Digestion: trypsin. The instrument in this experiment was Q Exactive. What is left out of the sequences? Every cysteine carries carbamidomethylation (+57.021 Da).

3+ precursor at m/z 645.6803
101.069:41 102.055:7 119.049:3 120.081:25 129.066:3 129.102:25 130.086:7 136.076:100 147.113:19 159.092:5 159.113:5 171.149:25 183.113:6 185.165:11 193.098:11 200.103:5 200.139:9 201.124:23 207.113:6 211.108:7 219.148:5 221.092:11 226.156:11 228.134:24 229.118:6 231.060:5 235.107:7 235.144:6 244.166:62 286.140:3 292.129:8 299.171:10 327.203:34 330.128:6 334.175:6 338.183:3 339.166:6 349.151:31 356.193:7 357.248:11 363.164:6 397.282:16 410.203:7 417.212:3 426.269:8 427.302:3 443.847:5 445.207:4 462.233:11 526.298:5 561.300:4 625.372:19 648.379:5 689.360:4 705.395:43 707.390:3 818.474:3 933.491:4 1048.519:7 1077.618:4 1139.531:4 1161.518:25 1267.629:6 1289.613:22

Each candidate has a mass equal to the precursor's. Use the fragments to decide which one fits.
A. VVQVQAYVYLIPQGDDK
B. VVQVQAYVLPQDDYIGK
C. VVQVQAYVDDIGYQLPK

Pick C, VVQVQAYVDDIGYQLPK. The matched b and y ions number 5 for A, 6 for B and 11 for C.

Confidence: 95%
What each peak is:
mz,ion
129.102,y1-H2O
130.086,y1-NH3
136.076,Y immonium
147.113,y1
171.149,a2
193.098,internal GY-CO
200.103,internal QA
200.139,internal VQ-CO
201.124,internal DI-CO
207.113,internal AY-CO
221.092,internal GY
226.156,y2-H2O
228.134,internal VQ
229.118,internal DI
231.060,internal DD
235.107,internal AY
244.166,y2
286.140,internal DIG
292.129,internal YQ
299.171,internal VQA
327.203,b3
330.128,internal VDD
334.175,internal AYV
349.151,internal GYQ
356.193,internal QVQ
357.248,y3
363.164,internal QAY
426.269,b4
462.233,internal VQAY
625.372,b6
648.379,y5
705.395,y6
818.474,y7
933.491,y8
1048.519,y9